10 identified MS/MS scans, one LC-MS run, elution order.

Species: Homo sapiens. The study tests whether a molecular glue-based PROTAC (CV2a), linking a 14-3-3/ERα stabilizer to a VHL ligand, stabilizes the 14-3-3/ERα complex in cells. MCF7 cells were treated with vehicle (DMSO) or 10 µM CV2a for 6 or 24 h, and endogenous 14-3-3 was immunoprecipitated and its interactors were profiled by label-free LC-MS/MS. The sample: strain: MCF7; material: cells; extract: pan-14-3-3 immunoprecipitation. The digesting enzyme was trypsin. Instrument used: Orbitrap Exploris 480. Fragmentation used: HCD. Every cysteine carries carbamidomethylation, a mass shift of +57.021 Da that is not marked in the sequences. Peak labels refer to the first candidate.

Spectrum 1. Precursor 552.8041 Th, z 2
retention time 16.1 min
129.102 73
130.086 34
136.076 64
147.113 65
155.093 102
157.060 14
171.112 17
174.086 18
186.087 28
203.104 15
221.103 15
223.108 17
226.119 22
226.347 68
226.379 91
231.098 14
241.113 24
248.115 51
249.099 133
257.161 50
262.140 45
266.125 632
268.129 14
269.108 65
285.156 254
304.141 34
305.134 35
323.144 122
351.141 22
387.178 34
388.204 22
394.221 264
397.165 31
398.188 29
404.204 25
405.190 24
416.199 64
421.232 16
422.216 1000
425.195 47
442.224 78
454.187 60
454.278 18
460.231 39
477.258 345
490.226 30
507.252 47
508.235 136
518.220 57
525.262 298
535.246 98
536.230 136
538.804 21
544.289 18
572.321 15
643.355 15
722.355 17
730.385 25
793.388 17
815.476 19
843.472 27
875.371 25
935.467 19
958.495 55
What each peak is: 129.10 is y1-H2O, 130.09 is y1-NH3, 147.11 is y1, 262.14 is y2, 544.29 is precursor-NH3²⁺, 572.32 is b5, 643.36 is b6, 730.39 is b7, 815.48 is a8, 843.47 is b8, 958.50 is b9
Potential peptides:
  RNSLTASLDK: 90%
Chemical formula: C45H81N15O17; Share of listed intensity explained: 7%; Neutral mass: 1103.594 Da

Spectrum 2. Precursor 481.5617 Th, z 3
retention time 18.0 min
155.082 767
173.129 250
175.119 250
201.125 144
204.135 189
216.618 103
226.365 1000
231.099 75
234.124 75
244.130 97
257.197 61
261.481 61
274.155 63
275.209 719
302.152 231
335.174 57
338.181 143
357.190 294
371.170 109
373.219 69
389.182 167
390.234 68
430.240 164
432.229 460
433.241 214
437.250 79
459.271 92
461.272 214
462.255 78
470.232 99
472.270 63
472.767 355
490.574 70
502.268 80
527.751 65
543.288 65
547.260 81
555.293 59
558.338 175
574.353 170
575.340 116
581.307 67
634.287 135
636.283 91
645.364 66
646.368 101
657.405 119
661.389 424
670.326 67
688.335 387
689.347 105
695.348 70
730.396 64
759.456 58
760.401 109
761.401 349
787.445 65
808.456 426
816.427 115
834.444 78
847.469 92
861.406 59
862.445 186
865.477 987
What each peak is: 173.13 is a2, 201.13 is b2, 204.14 is y2, 216.62 is y4²⁺, 335.17 is y3, 338.18 is b3, 432.23 is y4, 437.25 is b4, 547.26 is y5, 581.31 is b6, 634.29 is y6, 695.35 is b7
Potential peptides:
  SLHVGSNNSDPMGK: 90%
Chemical formula: C58H95N19O22S; Share of listed intensity explained: 15%; Neutral mass: 1441.663 Da

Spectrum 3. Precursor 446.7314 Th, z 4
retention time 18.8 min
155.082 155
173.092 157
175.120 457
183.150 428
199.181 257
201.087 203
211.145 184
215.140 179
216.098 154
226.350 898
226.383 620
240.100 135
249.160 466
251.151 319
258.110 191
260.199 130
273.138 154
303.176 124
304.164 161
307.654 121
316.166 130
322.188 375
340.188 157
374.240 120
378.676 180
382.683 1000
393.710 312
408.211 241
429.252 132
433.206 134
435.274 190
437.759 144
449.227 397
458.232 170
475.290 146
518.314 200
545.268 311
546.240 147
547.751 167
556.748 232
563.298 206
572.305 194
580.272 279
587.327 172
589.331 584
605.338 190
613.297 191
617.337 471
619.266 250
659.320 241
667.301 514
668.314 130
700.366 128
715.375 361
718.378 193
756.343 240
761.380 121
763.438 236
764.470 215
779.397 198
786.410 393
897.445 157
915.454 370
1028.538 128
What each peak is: 240.10 is EAG-H2O internal, 258.11 is EAG internal, 273.14 is y5²⁺, 340.19 is PLE internal, 393.71 is y8²⁺, 408.21 is y4, 449.23 is y9-H2O²⁺, 458.23 is y9²⁺, 545.27 is y5, 563.30 is y11²⁺, 659.32 is b5, 715.38 is y7, 786.41 is y8, 897.45 is y9-H2O, 915.45 is y9, 1028.54 is y10
Potential peptides:
  IKEQCPLEAGLHSSSK: 90%
Chemical formula: C75H126N22O26S; Share of listed intensity explained: 24%; Neutral mass: 1782.896 Da

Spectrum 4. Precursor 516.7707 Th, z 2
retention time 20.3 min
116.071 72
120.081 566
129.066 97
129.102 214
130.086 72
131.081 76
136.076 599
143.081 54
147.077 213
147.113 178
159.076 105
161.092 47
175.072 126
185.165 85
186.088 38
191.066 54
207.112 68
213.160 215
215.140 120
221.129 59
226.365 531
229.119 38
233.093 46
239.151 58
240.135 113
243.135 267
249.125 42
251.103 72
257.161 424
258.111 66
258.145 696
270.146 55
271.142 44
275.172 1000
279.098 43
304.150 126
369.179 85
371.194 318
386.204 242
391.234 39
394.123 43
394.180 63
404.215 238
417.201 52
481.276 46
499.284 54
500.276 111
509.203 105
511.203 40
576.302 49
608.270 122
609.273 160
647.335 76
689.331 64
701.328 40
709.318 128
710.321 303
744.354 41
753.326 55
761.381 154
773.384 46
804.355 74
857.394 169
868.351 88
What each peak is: 129.10 is y1-H2O, 130.09 is y1-NH3, 131.08 is a2, 147.11 is y1, 159.08 is b2, 369.18 is b4-NH3, 386.20 is b4, 576.30 is y5, 647.34 is y6, 744.35 is y7-NH3, 761.38 is y7
Potential peptides:
  SALNASDNLK: 90%
Chemical formula: C42H73N13O17; Share of listed intensity explained: 13%; Neutral mass: 1031.527 Da

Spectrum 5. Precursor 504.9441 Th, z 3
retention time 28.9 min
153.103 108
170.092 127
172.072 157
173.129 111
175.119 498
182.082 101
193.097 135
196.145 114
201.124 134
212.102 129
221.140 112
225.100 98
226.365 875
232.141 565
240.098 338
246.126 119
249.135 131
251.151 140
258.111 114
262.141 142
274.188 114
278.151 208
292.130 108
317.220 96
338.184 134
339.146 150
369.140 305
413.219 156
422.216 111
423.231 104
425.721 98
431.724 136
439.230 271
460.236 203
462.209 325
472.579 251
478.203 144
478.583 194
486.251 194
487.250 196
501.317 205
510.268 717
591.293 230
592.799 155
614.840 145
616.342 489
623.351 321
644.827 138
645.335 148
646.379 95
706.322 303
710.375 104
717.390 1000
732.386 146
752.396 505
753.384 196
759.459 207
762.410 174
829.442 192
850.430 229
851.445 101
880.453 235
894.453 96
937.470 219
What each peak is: 172.07 is b2, 317.22 is y3, 422.22 is b4, 425.72 is y8²⁺, 614.84 is y11²⁺, 753.38 is y7, 850.43 is y8
Potential peptides:
  GNIHLKPSFSDGLK: 90%
Chemical formula: C68H109N19O20; Share of listed intensity explained: 7%; Neutral mass: 1511.810 Da

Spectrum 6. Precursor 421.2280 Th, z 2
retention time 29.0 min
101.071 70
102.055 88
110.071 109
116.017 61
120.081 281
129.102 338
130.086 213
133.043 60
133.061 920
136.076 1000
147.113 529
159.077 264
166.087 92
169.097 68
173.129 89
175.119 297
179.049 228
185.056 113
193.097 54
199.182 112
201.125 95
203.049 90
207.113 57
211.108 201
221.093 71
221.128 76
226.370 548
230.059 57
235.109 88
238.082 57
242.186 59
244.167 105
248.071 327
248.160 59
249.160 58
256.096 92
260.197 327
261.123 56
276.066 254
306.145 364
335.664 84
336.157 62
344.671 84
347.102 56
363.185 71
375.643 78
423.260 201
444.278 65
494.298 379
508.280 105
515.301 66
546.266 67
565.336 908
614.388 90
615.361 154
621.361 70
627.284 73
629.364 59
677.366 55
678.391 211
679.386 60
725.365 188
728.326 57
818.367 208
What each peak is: 129.10 is y1-H2O, 130.09 is y1-NH3, 136.08 is Y immonium, 147.11 is y1, 193.10 is a2, 221.09 is b2, 248.16 is y2, 508.28 is y4, 614.39 is y6-CH4SO, 621.36 is y5, 678.39 is y6
Potential peptides:
  YGILM(+15.99)TK: 99%
Chemical formula: C38H64N8O11S; Share of listed intensity explained: 24%; Neutral mass: 840.441 Da

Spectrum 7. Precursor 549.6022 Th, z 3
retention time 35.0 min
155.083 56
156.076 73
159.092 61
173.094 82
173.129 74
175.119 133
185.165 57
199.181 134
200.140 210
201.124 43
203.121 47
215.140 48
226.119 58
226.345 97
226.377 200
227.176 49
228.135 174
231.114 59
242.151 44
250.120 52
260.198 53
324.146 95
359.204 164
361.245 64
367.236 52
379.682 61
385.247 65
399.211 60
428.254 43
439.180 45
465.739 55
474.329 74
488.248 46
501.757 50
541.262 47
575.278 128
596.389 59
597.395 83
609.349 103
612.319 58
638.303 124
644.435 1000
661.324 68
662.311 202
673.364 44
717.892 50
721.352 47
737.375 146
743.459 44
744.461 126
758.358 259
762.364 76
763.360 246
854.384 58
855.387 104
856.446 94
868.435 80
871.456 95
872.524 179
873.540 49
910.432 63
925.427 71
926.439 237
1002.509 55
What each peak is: 159.09 is W immonium, 175.12 is y1, 324.15 is b2, 359.20 is y3, 488.25 is y4, 575.28 is y5, 638.30 is b5, 662.31 is y6, 737.38 is b6, 763.36 is y7, 910.43 is y8
Potential peptides:
  WHSVQVFTSSEPSR: 99%
Chemical formula: C73H107N21O23; Share of listed intensity explained: 21%; Neutral mass: 1645.785 Da

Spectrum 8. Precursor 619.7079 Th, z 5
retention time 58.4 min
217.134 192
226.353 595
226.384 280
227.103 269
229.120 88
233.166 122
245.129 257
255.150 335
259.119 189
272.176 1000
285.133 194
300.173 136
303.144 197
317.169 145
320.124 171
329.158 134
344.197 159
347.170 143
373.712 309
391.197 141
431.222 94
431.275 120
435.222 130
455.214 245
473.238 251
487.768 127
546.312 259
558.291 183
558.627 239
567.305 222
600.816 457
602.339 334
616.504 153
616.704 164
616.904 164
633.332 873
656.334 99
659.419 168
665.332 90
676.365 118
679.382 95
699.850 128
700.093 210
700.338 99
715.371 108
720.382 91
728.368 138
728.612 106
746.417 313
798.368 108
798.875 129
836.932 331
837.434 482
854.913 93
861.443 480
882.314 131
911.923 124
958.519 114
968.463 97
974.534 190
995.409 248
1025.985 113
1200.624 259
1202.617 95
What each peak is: 272.18 is a2, 300.17 is b2, 317.17 is y5²⁺, 344.20 is PFV internal, 373.71 is y6²⁺, 431.22 is y7²⁺, 431.28 is y3, 455.21 is VEPE internal, 473.24 is PFVE internal, 487.77 is y8²⁺, 558.29 is y14³⁺, 558.63 is y14³⁺+i, 600.82 is y10²⁺, 633.33 is y5, 656.33 is y11-H2O²⁺, 665.33 is y11²⁺, 746.42 is y6, 836.93 is y14²⁺, 837.43 is y14²⁺+i, 861.44 is y7, 974.53 is y8, 1200.62 is y10
Potential peptides:
  WINAGHEEDELKPFVEPELDISDQKR: 90%
Chemical formula: C137H208N36O46; Share of listed intensity explained: 48%; Neutral mass: 3093.503 Da

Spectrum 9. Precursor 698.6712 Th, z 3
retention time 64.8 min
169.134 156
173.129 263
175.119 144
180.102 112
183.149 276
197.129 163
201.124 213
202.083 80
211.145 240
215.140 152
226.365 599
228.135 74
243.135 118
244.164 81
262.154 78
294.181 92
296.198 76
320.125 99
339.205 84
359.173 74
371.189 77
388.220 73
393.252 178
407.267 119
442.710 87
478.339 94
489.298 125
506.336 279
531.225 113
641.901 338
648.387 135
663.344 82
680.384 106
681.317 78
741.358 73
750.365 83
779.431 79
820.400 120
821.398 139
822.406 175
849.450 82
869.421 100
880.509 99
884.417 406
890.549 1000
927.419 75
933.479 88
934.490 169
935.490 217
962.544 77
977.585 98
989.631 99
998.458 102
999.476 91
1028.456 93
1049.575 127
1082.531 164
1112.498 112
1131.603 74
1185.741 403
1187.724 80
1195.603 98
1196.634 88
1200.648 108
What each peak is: 215.14 is a2, 243.14 is b2, 371.19 is b3, 442.71 is y7²⁺, 531.23 is b4, 741.36 is b6, 869.42 is b7, 884.42 is y7, 998.46 is y8, 1112.50 is y9
Potential peptides:
  LEQCPLQLNNPFNEYSK: 90%
Chemical formula: C92H140N24O30S; Share of listed intensity explained: 14%; Neutral mass: 2092.992 Da
Probably mixed in: LPPVVPLPPPTLR/2 at m/z 698.44, with 175.12 is y1, 211.15 is b2, 407.27 is b4, 506.34 is b5, 890.55 is y8, 1185.74 is y11

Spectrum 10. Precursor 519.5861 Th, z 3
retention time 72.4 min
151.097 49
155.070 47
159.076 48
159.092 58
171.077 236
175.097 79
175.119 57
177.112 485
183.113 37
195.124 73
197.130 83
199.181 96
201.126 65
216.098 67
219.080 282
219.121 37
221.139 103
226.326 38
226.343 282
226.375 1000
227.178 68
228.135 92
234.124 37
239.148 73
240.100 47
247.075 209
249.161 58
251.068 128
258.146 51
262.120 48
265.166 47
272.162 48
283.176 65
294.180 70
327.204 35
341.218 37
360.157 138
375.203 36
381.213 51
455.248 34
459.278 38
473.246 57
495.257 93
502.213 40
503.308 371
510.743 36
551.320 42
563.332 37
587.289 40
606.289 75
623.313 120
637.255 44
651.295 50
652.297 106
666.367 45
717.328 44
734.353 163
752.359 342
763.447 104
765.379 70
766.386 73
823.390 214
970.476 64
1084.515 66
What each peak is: 219.08 is a2, 247.08 is b2, 294.18 is y2, 341.22 is ILN internal, 360.16 is b3, 375.20 is LNF internal, 381.21 is y3, 473.25 is b4, 495.26 is y4, 587.29 is b5, 606.29 is y5-NH3, 623.31 is y5, 717.33 is b6-NH3, 734.35 is b6, 752.36 is y6, 823.39 is y7, 970.48 is y8, 1084.52 is y9
Potential peptides:
  DMILNFAEQNSFK: 99%
Chemical formula: C69H105N17O22S; Share of listed intensity explained: 30%; Neutral mass: 1555.736 Da